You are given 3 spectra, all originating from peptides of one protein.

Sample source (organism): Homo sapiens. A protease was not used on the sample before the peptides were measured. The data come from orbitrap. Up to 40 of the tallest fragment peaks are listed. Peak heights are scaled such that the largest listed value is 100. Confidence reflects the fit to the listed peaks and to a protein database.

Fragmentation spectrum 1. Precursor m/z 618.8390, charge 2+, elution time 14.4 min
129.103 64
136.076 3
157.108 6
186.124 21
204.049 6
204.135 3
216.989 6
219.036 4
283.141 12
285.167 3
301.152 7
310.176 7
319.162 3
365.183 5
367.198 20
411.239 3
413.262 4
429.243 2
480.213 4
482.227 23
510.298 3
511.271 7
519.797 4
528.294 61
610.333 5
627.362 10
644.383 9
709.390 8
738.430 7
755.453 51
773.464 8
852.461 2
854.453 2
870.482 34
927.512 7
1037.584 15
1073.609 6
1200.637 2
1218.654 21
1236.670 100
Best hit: RQKDVKDGKY
Confidence in the match: near certain
Alternative assignments: none found
Fragment matches: {"imm(Y)": 136.076, "internal GK": 186.124, "b2": 285.167, "internal KDG": 301.152, "y2": 310.176, "y3": 367.198, "b3": 413.262, "y4": 482.227, "b4-NH3": 511.271, "b9-NH3^2": 519.797, "b4": 528.294, "p-NH3^2": 610.333, "b5": 627.362, "y6": 709.390, "b6-NH3": 738.430, "b6": 755.453, "b7-H2O": 852.461, "b7": 870.482, "b8": 927.512, "b9-H2O": 1037.584, "p": 1236.670}

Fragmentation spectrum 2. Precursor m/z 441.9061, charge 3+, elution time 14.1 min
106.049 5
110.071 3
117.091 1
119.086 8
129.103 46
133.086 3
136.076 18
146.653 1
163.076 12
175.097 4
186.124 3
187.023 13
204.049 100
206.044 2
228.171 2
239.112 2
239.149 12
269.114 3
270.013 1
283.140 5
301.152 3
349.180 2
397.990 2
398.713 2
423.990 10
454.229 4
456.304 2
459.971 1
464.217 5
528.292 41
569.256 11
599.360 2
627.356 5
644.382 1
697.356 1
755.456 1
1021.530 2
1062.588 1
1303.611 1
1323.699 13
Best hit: RQKDVKDGKYS
Confidence in the match: near certain
Alternative assignments: none found
Fragment matches: {"y1": 106.049, "imm(Y)": 136.076, "y2": 269.114, "internal KDG": 301.152, "y6^2": 349.180, "y7^2": 398.713, "y4": 454.229, "internal DGKY": 464.217, "b4": 528.292, "y5": 569.256, "a5": 599.360, "b5": 627.356, "y6": 697.356, "b6": 755.456, "y9-H2O": 1021.530, "p": 1323.699}

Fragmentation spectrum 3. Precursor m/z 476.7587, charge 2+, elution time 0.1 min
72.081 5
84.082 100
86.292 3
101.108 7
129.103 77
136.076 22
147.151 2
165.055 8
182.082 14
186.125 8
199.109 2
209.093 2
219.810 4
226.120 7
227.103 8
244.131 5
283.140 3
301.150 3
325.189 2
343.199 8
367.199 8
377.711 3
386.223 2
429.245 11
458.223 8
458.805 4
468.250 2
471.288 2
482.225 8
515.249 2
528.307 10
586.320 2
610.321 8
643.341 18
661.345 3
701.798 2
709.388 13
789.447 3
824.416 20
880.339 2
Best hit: KDVKDGKY
Confidence in the match: near certain
Alternative assignments: none found
Fragment matches: {"imm(V)": 72.081, "imm(K-NH3)": 84.082, "a1": 101.108, "imm(Y)": 136.076, "y1": 182.082, "b2-H2O": 226.120, "b2-NH3": 227.103, "b2": 244.131, "internal KDG": 301.150, "b3-H2O": 325.189, "b3": 343.199, "y3": 367.199, "b7-NH3^2": 377.711, "b7^2": 386.223, "internal KDGK": 429.245, "internal DVKD": 458.223, "p-NH3^2": 468.250, "b4": 471.288, "y4": 482.225, "b5": 586.320, "y5": 610.321, "b6": 643.341, "y6": 709.388, "y7": 824.416}

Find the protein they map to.
Small ribosomal subunit protein uS13 (RPS18, P62269).

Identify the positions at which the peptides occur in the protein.
RQKDVKDGKY (86-95), RQKDVKDGKYS (86-96), KDVKDGKY (88-95).

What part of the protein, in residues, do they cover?
Residues covered: 11; residues in the protein: 152; coverage: 7%.